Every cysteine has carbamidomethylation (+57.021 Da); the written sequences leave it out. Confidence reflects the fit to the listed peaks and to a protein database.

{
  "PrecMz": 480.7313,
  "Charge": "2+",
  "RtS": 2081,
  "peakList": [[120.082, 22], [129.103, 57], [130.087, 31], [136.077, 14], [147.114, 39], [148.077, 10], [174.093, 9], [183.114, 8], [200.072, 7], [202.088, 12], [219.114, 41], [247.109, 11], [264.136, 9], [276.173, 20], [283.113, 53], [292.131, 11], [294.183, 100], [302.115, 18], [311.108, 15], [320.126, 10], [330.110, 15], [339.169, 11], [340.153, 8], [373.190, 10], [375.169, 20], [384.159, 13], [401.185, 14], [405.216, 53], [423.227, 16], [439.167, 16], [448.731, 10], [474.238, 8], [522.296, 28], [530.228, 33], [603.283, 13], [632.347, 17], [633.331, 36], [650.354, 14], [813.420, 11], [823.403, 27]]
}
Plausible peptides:
* M(ox)YQVEFK (0.99)
Modified residues: oxidation on M1
Protein match: Interleukin-12 subunit alpha (IL12A, P29459)
Location: 133-139
Neutral mass: 959.448 Da
Residues the ladder does not order: none
Fragment annotation: y1 = 147.11; y2 = 294.18; y3 = 423.23; y4 = 522.30; y5 = 650.35; y6 = 813.42; b2 = 311.11; b3 = 439.17; y1-H2O = 129.10; y1-NH3 = 130.09; y2-H2O = 276.17; y3-H2O = 405.22; y5-H2O = 632.35; y5-NH3 = 633.33; b2-CH4SO = 247.11; b3-CH4SO = 375.17; b4-CH4SO = 474.24; b5-CH4SO = 603.28; a2 = 283.11; prec-CH4SO++ = 448.73; internal-YQ-CO = 264.14; internal-YQ = 292.13; imm. F = 120.08; imm. Y = 136.08

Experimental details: This one is from Homo sapiens. The proteins were cleaved with trypsin. Ions fragmented via HCD.